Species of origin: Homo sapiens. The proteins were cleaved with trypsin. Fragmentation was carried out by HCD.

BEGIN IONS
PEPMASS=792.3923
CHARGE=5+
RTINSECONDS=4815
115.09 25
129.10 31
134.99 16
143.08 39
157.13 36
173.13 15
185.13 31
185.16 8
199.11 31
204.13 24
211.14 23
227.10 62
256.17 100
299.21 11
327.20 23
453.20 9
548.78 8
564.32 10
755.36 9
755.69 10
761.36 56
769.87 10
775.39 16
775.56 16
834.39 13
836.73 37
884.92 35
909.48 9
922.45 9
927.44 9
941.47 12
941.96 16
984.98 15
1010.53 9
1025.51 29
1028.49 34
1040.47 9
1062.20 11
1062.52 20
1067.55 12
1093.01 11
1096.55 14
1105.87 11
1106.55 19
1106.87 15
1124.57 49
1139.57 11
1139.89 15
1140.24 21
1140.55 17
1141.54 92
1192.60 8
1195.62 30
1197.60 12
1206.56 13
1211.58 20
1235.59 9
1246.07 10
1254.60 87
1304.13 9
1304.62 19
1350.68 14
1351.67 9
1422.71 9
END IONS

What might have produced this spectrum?
* AALAGGTTMIIDHVVPEPESSLTEAYEKWREWADGK, 99%

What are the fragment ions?
a(2) (115.09); y(1)-H2O (129.10); b(2) (143.08); internal AL-CO (157.13); internal AL (185.13); internal PE-CO (199.11); y(2) (204.13); internal PE (227.10); b(3) (256.17); a(4) (299.21); b(4) (327.20); internal PEPE (453.20); y(19)+++ (761.36); y(12)++ (769.87); y(13)++ (834.39); y(21)+++ (836.73); y(14)++ (884.92); y(15)++ (941.47); y(15)++ iso1 (941.96); y(16)++ (984.98); y(17)++ (1028.49); y(27)+++ (1062.20); y(18)++ (1093.01); y(28)+++ (1105.87); y(19)++ (1141.54); y(21)-NH3++ (1246.07); y(21)++ (1254.60); y(22)++ (1304.13); y(22)++ iso1 (1304.62)

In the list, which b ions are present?
b2, b3 and b4.

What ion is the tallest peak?
The signal at m/z 256.17 is annotated b(3): the first 3 residues (AAL), charge 1+.